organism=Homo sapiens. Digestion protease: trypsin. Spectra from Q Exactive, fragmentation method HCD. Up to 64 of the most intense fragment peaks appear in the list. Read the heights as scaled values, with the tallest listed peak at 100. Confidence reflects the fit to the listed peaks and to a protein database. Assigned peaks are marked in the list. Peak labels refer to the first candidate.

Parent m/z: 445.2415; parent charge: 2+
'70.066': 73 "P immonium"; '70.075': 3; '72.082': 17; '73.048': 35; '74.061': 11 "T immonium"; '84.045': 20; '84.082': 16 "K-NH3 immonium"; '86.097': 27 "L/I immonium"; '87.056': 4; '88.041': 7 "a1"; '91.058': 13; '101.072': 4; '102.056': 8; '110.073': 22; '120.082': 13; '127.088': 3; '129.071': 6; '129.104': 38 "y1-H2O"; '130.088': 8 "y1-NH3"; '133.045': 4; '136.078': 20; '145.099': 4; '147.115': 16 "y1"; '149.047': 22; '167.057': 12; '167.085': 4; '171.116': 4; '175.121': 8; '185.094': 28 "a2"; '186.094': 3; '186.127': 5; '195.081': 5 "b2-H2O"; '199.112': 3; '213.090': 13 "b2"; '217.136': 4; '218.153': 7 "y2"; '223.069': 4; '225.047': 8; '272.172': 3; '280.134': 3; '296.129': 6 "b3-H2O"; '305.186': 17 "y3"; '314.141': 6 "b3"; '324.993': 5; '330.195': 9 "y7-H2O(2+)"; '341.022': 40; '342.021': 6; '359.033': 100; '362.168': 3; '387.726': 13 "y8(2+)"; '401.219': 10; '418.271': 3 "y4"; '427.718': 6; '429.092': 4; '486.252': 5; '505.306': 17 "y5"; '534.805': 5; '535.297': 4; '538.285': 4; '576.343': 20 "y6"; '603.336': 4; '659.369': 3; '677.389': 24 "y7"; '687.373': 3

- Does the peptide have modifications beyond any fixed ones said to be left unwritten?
  No, nothing to report.

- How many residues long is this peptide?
  Length: 9 residues.

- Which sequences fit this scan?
  DPTASISAK
Est. probability: 0.99

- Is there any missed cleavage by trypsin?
  There are none.

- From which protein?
  Non-selective voltage-gated ion channel VDAC2 (VDAC2, P45880), residues 239 to 247.